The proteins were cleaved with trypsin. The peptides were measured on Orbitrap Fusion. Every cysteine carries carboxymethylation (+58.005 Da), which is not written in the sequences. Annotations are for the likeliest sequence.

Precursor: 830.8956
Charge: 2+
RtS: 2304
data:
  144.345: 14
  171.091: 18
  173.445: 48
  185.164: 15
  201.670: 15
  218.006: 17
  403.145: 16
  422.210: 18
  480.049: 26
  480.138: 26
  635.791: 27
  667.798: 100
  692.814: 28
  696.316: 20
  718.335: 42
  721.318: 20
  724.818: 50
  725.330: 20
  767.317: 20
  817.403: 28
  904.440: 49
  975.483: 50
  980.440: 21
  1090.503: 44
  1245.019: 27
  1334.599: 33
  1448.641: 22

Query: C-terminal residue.
That is arginine (R).

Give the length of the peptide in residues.
16 residues in total.

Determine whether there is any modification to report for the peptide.
Yes. To be listed: oxidation on M6.

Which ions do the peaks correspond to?
mz,ion
718.335,y6
817.403,y7
904.440,y8
975.483,y9
1090.503,y10
1334.599,y12
667.798,y12 2+
696.316,y13 2+
1448.641,y14
724.818,y14 2+
185.164,a2

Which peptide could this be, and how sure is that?
LVGGPM(+15.99)DASVEEEGVR
Estimated confidence: 99%
Close rivals: none

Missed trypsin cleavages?
No missed sites.

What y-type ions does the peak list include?
y6, y7, y8, y9, y10, y12, y13 and y14.